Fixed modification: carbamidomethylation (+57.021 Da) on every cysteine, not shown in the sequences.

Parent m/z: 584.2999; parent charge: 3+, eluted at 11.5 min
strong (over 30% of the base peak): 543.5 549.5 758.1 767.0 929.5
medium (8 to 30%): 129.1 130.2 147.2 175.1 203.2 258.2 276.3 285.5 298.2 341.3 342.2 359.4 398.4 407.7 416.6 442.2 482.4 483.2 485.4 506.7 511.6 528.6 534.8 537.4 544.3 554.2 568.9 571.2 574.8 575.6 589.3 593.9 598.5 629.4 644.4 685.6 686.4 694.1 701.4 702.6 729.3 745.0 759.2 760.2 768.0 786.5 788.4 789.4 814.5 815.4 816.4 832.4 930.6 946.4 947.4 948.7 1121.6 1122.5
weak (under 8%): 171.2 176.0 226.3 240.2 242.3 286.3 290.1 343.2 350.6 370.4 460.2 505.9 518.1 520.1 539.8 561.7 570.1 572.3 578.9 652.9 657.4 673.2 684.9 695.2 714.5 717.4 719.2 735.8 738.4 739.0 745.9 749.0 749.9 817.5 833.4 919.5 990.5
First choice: SPGKLLGSGYGGLTGGSSR
ID confidence: weak
Neutral mass: 1749.878 Da
Peaks accounted for:
m/z 175.1: y1
m/z 370.4: b4
m/z 483.2: b5
m/z 506.7: y11++
m/z 549.5: y12++ or y18-H2O+++
m/z 717.4: y8-NH3
m/z 789.4: b18++
m/z 832.4: y18++

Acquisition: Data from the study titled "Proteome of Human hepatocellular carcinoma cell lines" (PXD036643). The sample was prepared from Homo sapiens. Conditions of this sample: run type: fraction series; strain: HCCLM3; material: cultured cells; health: hepatocellular carcinoma; medium: DMEM with 10% fetal bovine serum; extract: whole-cell lysate tryptic peptides, high-pH reversed-phase fractionated; fraction: 1. Digestion enzyme: trypsin. Acquisition details: instrument Q Exactive HF, fragmentation HCD. The fragment scans are low resolution (about ±0.5 m/z).